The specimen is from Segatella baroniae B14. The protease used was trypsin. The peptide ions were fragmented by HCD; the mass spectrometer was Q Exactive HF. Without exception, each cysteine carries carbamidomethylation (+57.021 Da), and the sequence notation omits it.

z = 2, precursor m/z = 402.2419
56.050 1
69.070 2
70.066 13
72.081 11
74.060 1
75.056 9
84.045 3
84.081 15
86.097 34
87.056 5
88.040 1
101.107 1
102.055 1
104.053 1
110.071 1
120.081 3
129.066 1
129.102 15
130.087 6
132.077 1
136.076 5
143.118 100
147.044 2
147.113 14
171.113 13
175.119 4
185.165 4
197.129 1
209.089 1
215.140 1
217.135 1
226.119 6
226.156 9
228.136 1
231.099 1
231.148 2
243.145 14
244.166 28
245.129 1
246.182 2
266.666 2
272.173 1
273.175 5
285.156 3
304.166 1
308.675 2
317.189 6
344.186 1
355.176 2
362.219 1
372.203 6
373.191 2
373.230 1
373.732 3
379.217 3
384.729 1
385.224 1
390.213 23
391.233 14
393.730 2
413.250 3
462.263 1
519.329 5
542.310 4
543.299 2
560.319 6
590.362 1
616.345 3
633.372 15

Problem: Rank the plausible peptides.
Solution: GINKFPK (confidence 99%)

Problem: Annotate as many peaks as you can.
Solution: 143.12 [a2]; 86.10 [imm(L/I)]; 244.17 [y2]; 390.21 [int NKF]; 633.37 [y5]; 129.10 [y1-18]; 84.08 [imm(K-17)]; 391.23 [y3]; 243.15 [int NK]; 147.11 [y1]; 171.11 [b2]; 70.07 [imm(P)]; 226.16 [y2-18]; 317.19 [y5^2]; 130.09 [y1-17]; 560.32 [b5]; 87.06 [imm(N)]; 519.33 [y4]; 542.31 [b5-18]; 120.08 [imm(F)]; 616.35 [y5-17]; 373.73 [y6^2]; 413.25 [b4]; 285.16 [b3]; 308.68 [y5-17^2]; 393.73 [p-17^2]; 101.11 [imm(K)]; 217.14 [int FP-28]; 245.13 [int FP]; 228.14 [int IN]